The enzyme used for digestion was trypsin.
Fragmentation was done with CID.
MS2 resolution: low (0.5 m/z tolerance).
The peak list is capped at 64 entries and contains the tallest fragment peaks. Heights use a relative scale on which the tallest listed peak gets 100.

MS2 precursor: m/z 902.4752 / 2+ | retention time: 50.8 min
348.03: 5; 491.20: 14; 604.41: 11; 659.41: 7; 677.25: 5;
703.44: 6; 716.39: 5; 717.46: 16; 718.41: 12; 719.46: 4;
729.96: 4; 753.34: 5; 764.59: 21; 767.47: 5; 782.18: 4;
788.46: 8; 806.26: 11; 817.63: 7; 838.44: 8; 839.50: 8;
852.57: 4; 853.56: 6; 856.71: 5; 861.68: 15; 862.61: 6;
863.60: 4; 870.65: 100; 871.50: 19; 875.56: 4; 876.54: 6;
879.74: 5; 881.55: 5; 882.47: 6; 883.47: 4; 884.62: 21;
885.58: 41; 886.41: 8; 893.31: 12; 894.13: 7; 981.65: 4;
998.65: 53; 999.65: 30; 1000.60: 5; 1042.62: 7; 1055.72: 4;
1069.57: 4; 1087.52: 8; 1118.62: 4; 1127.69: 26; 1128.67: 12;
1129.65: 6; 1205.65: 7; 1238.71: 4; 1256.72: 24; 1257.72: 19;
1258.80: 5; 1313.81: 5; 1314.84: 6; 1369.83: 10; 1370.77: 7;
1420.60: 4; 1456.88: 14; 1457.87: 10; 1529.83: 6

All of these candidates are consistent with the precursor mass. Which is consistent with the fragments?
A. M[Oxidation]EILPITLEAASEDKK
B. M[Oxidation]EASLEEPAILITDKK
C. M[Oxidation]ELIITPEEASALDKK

Selected: B, M[Oxidation]EASLEEPAILITDKK.

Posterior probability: 0.99
Peak assignments:
  348.03 b3
  491.20 y4
  604.41 y5
  659.41 b6-H2O
  677.25 b6
  717.46 y6
  764.59 y14²⁺
  788.46 b7-H2O
  806.26 b7
  884.62 y8-NH3
  893.31 precursor-H2O²⁺
  981.65 y9-NH3
  998.65 y9
  999.65 y9+i
  1069.57 b10-H2O
  1087.52 b10
  1127.69 y10
  1128.67 y10+i
  1238.71 y11-H2O
  1256.72 y11
  1257.72 y11+i
  1313.81 b12
  1369.83 y12
  1370.77 y12+i
  1456.88 y13
  1457.87 y13+i
  1529.83 b14